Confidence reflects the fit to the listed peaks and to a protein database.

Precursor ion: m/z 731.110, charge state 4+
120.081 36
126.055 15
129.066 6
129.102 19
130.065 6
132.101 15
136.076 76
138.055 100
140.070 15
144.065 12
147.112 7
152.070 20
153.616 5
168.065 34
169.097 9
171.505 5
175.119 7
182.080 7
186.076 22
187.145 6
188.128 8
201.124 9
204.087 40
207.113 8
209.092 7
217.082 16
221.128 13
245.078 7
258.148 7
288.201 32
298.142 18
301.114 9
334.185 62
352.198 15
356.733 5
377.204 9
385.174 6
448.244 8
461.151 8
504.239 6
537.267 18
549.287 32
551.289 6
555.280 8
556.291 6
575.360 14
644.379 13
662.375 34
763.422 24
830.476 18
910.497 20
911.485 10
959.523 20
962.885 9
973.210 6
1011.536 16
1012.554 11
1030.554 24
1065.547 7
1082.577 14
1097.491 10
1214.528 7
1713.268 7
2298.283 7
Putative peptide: KFVTVSPAEAYTDEDGQATFTITATEK picked at isotope +1
Est. probability: 99%
Molecular formula: C129H198N30O47
Intensity explained: 42%
Bonds covered: 13 of 26
From protein: Big-1 domain-containing protein (BIY37_01210, A0A1V6M312)
Precursor neutral mass: 2920.411 Da (M+1 peak)
Residues whose order the peaks leave open: K1-V5, P7-A8, Y11-Q17, T21-I22, T25-E26
Labelled peaks: 120.081 is imm F; 129.102 is y1-H2O; 136.076 is imm Y; 147.112 is y1; 258.148 is y2-H2O; 298.142 is int(PAE); 301.114 is int(DGQ); 377.204 is y3; 385.174 is int(SPAE); 448.244 is y4; 461.151 is int(TDED); 549.287 is y5; 575.360 is b5; 644.379 is b6-H2O; 662.375 is b6; 763.422 is y7; 830.476 is b8; 910.497 is y8; 959.523 is b9; 1011.536 is y9; 1012.554 is b10-H2O; 1030.554 is b10; 1065.547 is y10-NH3; 1082.577 is y10

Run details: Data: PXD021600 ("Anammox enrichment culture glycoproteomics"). Species in the dataset: Candidatus Kuenenia stuttgartensis and Candidatus Brocadia sapporoensis. Sample details: material: enrichment culture biomass. Enzyme used for proteolysis: trypsin. Fragmentation: HCD; instrument: Q Exactive.